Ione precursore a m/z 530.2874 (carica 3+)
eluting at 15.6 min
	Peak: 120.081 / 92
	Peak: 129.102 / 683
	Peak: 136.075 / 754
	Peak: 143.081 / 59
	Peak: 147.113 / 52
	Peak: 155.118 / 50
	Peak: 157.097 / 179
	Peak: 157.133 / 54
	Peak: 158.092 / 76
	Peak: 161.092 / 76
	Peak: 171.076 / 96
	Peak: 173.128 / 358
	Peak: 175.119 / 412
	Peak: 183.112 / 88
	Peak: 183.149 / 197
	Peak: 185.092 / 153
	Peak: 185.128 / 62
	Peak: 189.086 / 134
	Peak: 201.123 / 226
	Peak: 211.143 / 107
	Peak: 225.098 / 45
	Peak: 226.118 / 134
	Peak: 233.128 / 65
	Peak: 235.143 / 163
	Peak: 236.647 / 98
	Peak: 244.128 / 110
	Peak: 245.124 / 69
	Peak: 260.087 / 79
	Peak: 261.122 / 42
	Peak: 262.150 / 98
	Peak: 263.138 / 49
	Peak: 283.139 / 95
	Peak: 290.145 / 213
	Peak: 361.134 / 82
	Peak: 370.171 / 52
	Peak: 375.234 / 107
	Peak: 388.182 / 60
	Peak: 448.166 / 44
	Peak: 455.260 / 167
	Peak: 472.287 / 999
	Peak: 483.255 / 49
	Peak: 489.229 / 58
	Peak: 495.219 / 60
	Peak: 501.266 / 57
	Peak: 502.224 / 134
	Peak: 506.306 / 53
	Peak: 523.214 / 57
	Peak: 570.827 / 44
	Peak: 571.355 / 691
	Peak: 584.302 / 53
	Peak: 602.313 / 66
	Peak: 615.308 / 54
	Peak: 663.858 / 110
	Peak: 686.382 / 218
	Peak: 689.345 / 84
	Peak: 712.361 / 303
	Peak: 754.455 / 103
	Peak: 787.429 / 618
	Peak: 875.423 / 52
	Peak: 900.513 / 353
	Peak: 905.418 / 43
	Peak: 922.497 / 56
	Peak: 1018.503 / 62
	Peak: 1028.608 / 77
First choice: ISTSGDKITDVPLSR 99%
Molecular formula: C67H117N19O25
Monoisotopic mass: 1587.8468 Da
Matched intensity: 57%
Bond coverage: 10 of 14
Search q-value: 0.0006
From protein: Porphobilinogen deaminase (HemC, Q1Q7D2)
Residues: 45-59
Species: Kuenenia stuttgartiensis
Observed mass: 1587.840 Da
Order not shown by the fragments: I1-S2, T3-D6
Annotation: y4 (472.287); y5 (571.355); y7 (787.429); y1 (175.119); a2 (173.128); y8 (900.513); b2 (201.123); y6 (686.382); internal-PL-CO (183.149); y4-NH3 (455.260); internal-ST (189.086); internal-DK (244.128); y3 (375.234); internal-PL (211.143); y4²⁺ (236.647); y2 (262.150); internal-ST-H2O (171.076); b2-H2O (183.112); b7 (689.345); internal-TSGD (361.134); internal-SGD (260.087); y9 (1028.608); internal-ST-CO (161.092); y1-NH3 (158.092); y2-NH3 (245.124); b10 (1018.503); internal-SGDK (388.182)
Apparently also in the isolation window: SPYPLPDDR [z=2] - b2 (185.092); y2 (290.145); y4 (502.224); y5 (615.308); y6 (712.361); y7 (875.423)

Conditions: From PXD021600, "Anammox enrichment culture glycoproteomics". The study covers Candidatus Kuenenia stuttgartensis and Candidatus Brocadia sapporoensis. Sample details: material: enrichment culture biomass. The protein sample was treated with trypsin for digestion. Instrument: Q Exactive, HCD.